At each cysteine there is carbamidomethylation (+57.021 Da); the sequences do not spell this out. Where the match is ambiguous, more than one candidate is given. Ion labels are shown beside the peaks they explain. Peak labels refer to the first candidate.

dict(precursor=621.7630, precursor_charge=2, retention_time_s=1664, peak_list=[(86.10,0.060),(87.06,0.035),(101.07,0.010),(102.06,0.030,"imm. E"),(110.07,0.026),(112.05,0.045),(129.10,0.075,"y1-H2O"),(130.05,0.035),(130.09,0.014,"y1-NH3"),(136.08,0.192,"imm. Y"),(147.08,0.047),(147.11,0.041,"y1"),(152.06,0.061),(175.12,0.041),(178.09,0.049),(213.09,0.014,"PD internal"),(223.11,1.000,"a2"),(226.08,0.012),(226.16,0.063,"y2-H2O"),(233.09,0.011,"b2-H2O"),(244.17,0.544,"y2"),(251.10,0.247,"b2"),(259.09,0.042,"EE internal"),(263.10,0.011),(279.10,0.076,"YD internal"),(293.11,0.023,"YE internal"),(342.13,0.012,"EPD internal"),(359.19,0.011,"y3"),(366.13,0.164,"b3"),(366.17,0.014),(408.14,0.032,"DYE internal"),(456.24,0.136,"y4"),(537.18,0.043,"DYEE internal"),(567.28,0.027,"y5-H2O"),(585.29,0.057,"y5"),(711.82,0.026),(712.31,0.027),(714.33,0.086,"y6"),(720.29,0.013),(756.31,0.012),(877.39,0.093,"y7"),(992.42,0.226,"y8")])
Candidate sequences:
  SYDYEEPDPK (secure, 99%)
Modified residues: none; Elemental formula: C55H75N11O22; Calculated mass: 1241.5088 Da; Error: +2.1 ppm; Matched intensity: 86%; Bond coverage: 8 of 9; Source protein: Protein unc-45 homolog A (UNC45A, Q9H3U1); Species: Homo sapiens; Observed mass: 1241.511 Da; Stretches of unproven order: S1-Y2

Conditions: Material from Homo sapiens was analysed. Fragmentation used: HCD.